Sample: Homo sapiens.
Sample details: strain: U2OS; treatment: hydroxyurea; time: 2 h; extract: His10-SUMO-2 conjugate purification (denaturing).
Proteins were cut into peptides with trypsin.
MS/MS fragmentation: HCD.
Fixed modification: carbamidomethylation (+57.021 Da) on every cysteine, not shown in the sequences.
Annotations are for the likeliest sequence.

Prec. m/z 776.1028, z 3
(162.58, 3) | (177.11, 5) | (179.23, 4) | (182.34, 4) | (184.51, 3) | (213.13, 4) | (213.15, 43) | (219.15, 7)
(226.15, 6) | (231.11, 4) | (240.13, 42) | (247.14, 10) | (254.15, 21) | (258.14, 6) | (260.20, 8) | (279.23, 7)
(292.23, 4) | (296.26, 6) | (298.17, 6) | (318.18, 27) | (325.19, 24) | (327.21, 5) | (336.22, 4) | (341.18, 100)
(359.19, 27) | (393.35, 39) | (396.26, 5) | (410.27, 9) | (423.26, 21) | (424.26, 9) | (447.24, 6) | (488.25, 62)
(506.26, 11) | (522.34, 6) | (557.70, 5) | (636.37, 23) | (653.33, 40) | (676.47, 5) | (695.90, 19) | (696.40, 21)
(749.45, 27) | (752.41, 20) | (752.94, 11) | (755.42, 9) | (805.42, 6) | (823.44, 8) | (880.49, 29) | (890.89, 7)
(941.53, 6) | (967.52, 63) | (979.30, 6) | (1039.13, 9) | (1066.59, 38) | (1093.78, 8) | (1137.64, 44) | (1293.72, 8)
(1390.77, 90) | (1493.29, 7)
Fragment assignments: 219.15 (FV-28 internal), 240.13 (b2-18), 247.14 (FV internal), 254.15 (PGV internal), 258.14 (b2), 260.20 (y2), 318.18 (FVA internal), 325.19 (PGVA internal), 341.18 (b3-18), 359.19 (b3), 423.26 (y3), 424.26 (PGVAV internal), 488.25 (b4-18), 506.26 (b4), 522.34 (y4), 636.37 (y5), 653.33 (b5), 695.90 (y13^2), 696.40 (y13^2 isotope), 749.45 (y6), 805.42 (b7-18), 823.44 (b7), 880.49 (y7), 967.52 (y8), 1066.59 (y9), 1137.64 (y10), 1293.72 (y12), 1390.77 (y13)
Peptide call: (carb)-TLTFFVALPGVAVSMLNVYLK
How sure: firm
PTMs: carbamylation on the N-terminus
Formula: C111H176N24O28S
Monoisotopic mass: 2325.2807 Da
Explained intensity: 75%
Bond coverage: 16 of 20
Source protein: Cytochrome c oxidase subunit 6A1, mitochondrial (COX6A1, P12074)
Location: 40-60
Organism: Homo sapiens